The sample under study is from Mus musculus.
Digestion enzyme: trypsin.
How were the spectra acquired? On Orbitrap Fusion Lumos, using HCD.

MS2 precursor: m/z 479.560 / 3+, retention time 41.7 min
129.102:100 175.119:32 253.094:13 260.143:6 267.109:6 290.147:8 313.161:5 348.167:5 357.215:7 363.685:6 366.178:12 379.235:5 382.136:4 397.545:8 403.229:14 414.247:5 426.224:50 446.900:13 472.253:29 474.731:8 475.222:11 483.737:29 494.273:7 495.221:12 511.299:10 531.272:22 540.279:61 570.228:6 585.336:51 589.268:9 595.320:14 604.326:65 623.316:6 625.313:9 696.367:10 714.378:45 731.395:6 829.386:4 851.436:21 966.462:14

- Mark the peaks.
  175.12	y1
253.09	int(DH)
260.14	b2
267.11	int(HE)
290.15	y2
313.16	b5 2+
357.22	int(KLD)
366.18	int(LDH)
382.14	int(DHE)
403.23	y3
426.22	y7-H3PO4 2+
446.90	p-H3PO4 3+
472.25	y4-H3PO4
483.74	y8-H3PO4 2+
494.27	int(KLDH)
495.22	int(LDHE)
540.28	y9-H3PO4 2+
570.23	y4
585.34	y5-H3PO4
589.27	y9 2+
604.33	y10-H3PO4 2+
625.31	b5
714.38	y6-H3PO4
851.44	y7-H3PO4
966.46	y8-H3PO4

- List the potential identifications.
  * MKLDHELS[Phospho]LDR | 99%

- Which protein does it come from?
  DmX-like protein 2 (Dmxl2, Q8BPN8), residues 444 to 454.

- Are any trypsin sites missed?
  The number of missed sites is 1: after K2.

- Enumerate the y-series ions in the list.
  y1, y2, y3, y4 and y9.

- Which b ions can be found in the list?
  b2 and b5.